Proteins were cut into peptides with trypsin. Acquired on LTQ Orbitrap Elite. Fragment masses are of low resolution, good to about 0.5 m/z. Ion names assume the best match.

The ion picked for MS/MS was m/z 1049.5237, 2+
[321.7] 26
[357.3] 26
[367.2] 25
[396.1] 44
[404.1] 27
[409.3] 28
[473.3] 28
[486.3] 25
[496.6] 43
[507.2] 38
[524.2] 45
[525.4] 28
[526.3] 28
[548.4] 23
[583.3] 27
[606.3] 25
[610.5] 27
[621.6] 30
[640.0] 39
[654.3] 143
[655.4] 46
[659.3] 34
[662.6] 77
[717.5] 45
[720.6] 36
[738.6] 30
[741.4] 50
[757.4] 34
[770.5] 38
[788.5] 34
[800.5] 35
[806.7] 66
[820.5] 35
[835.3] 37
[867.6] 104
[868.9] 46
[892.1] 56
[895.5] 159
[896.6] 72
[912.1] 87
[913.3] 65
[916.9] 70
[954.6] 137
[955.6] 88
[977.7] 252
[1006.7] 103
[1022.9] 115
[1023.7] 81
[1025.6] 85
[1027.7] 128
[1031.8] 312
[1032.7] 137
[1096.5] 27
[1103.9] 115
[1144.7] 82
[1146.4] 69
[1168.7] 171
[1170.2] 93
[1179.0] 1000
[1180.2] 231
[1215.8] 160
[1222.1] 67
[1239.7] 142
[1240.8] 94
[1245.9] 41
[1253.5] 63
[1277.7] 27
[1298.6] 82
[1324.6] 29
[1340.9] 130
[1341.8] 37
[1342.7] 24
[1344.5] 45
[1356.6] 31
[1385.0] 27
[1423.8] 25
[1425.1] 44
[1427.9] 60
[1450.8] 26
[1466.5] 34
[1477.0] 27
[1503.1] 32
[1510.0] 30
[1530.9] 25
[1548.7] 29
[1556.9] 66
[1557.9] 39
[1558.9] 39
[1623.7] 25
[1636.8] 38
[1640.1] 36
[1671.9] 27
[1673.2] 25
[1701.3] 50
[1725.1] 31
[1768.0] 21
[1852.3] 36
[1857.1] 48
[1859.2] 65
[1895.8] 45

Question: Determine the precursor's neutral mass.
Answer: The value is 2097.033 Da, the product of (m/z − 1.00728) and 2.

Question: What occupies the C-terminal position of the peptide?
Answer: Residue: lysine (K).

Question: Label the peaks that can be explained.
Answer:
610.5 y5
738.6 y6
867.6 y7
954.6 y8
1168.7 y10
1239.7 y11
1340.9 y12
1427.9 y13
1556.9 y14
1671.9 y15
1857.1 y17
1144.7 b11
409.3 b4-18
654.3 b6-17
741.4 b7-17
1025.6 b10-18
655.4 b6-17 13C
955.6 y8 13C
1240.8 y11 13C
1341.8 y12 13C
1557.9 y14 13C

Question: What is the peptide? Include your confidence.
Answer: QLGQDESTAITSEQNDILK(+8) (99%)

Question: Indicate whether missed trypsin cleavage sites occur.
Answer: No, none.

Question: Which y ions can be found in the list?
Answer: y5, y6, y7, y8, y10, y11, y12, y13, y14, y15 and y17.